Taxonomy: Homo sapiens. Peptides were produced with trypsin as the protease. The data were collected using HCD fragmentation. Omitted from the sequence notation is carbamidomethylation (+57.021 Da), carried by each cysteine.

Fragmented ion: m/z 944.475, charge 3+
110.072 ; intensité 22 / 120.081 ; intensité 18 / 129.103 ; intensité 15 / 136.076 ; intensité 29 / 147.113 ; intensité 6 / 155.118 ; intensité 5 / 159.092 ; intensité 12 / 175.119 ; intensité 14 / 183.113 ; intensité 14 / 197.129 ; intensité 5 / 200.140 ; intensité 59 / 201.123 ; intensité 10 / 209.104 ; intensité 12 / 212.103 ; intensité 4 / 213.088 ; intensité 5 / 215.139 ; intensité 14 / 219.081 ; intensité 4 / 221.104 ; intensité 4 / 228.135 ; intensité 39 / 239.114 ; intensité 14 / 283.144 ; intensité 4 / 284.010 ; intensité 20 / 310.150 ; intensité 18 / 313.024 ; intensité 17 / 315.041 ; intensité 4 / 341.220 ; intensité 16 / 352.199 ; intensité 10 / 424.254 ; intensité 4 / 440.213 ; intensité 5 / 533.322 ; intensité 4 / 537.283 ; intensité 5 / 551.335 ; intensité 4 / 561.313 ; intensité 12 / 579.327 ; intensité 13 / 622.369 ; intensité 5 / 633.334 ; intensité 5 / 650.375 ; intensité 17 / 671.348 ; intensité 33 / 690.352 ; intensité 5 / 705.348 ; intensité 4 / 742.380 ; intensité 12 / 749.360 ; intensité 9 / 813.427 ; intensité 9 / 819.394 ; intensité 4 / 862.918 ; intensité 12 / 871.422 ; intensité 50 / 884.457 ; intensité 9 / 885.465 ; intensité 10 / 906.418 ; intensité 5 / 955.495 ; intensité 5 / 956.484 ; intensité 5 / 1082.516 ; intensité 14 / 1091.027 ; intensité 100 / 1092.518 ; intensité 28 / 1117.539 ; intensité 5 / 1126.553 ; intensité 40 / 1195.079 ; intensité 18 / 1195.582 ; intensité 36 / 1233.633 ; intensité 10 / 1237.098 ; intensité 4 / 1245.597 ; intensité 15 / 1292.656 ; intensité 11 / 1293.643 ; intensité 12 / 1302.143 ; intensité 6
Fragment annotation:
m/z 1091.027: y17²⁺
m/z 200.140: a2
m/z 871.422: y13²⁺
m/z 1126.553: y18²⁺
m/z 228.135: b2
m/z 1195.582: y19²⁺ M+1
m/z 136.076: imm(Y)
m/z 110.072: imm(H)
m/z 310.150: internal THA
m/z 1195.079: y19²⁺
m/z 341.220: b3
m/z 1245.597: y20²⁺
m/z 239.114: internal TH
m/z 1082.516: y17-NH3²⁺
m/z 175.119: y1
m/z 215.139: internal IT
m/z 579.327: b5
m/z 561.313: b5-H2O
m/z 209.104: internal HA
m/z 1293.643: y21-NH3²⁺
m/z 862.918: y13-NH3²⁺
m/z 159.092: imm(W)
m/z 352.199: internal ITH
m/z 1302.143: y21²⁺
m/z 440.213: internal PNLD
m/z 1117.539: y18-H2O²⁺
m/z 197.129: internal IT-H2O
m/z 633.334: b6-NH3
m/z 906.418: y7-NH3
m/z 1237.098: y20-NH3²⁺
m/z 424.254: b4-H2O
m/z 221.104: internal TH-H2O
m/z 551.335: a5
m/z 705.348: y5-NH3
m/z 212.103: internal PN
Assignment: NIITHAPNLDNIELYWNSYNNRR with an M+1 precursor, probability 90%
Intensity explained: 68% | From protein: Protein NDRG2 (NDRG2, Q9UN36) | Location: 219-241 | Species: Homo sapiens | Neutral mass: 2830.403 Da (M+1 peak)